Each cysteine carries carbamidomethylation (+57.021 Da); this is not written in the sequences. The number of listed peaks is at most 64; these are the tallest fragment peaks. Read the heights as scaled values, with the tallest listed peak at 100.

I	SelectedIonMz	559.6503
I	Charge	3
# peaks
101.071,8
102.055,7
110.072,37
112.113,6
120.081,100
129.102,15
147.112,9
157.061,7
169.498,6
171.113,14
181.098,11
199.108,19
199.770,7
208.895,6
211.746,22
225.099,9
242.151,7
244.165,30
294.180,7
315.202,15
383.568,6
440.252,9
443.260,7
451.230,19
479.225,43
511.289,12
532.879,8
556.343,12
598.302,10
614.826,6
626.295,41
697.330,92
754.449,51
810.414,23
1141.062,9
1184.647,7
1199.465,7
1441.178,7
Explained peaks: {"y1": 147.112, "y2": 244.165, "y3": 315.202, "y4": 443.260, "y5": 556.343, "y7": 754.449, "b4": 479.225, "b5": 626.295, "b6": 697.330, "b7": 810.414, "y1-H2O": 129.102, "a1": 112.113, "a4": 451.230, "a5": 598.302, "internal PT-CO": 171.113, "internal PT-H2O": 181.098, "internal PT": 199.108, "internal LQ": 242.151, "internal PTLQ": 440.252, "internal PTLQA": 511.289, "imm. Q": 101.071, "imm. H": 110.072, "imm. F": 120.081}
Best candidate: [Delta:H(2)C(2)]-ISDHFAIIPTLQAPK (probable, 90%)
Modifications: an acetaldehyde adduct on the N-terminus | Explained intensity: 83% | Bond coverage: 10 of 14 | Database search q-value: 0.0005 | From protein: DNA topoisomerase (topB, Q0K5G1) | Species: Cupriavidus necator | Measured neutral mass: 1675.929 Da | Order not shown by the fragments: I1-H4, P9-T10

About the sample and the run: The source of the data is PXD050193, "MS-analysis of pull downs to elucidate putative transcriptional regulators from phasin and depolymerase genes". Species: Cupriavidus necator H16. Conditions of this sample: strain: Re2058/pCB113 (derived from H16); material: promoter pull-down eluate from crude protein extract; medium: mineral salts medium with canola oil and urea; treatment: promoter DNA pull-down. The peptides come from proteins digested with trypsin. Which instrument? Q Exactive HF. Where isotope peaks gave a fragment's charge, it was converted to its singly charged m/z.